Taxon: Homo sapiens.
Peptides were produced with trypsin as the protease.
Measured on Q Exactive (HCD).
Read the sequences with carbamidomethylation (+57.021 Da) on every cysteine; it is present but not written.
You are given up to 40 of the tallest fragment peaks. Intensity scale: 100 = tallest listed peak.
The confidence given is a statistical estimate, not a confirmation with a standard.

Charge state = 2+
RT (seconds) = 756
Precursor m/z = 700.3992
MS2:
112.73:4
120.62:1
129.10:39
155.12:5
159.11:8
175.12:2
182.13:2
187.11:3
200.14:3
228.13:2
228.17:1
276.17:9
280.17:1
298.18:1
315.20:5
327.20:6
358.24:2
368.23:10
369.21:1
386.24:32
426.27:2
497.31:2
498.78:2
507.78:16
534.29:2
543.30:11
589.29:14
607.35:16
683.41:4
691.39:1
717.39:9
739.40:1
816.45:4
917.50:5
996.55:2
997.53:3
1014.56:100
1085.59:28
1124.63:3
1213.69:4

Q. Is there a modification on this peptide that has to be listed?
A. Nope.

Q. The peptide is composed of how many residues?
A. Length: 13 residues.

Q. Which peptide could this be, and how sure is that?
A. SVKAPTVKPSETR
Assignment confidence: 0.99

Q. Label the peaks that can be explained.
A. a2 = 159.11, y1 = 175.12, b2 = 187.11, internal-KA = 200.14, internal-VK = 228.17, y2 = 276.17, b3-NH3 = 298.18, b3 = 315.20, a4 = 358.24, b4-H2O = 368.23, b4-NH3 = 369.21, b4 = 386.24, internal-PTVK = 426.27, y9-H2O 2+ = 498.78, y9 2+ = 507.78, y10-H2O 2+ = 534.29, y10 2+ = 543.30, y5 = 589.29, y11 2+ = 607.35, b7 = 683.41, prec-H2O 2+ = 691.39, y6 = 717.39, y7 = 816.45, y8 = 917.50, y9-H2O = 996.55, y9-NH3 = 997.53, y9 = 1014.56, y10 = 1085.59, b11 = 1124.63, y11 = 1213.69

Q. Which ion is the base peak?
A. Identity of m/z 1014.56: y9 - the last 9 residues (PTVKPSETR), charge 1+.

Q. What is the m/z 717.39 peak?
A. Assignment for m/z 717.39: y6, i.e. the last 6 residues (KPSETR), charge 1+.

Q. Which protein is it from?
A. Titin (TTN, Q8WZ42), residues 858 to 870.

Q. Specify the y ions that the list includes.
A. y1, y2, y5, y6, y7, y8, y9, y10 and y11.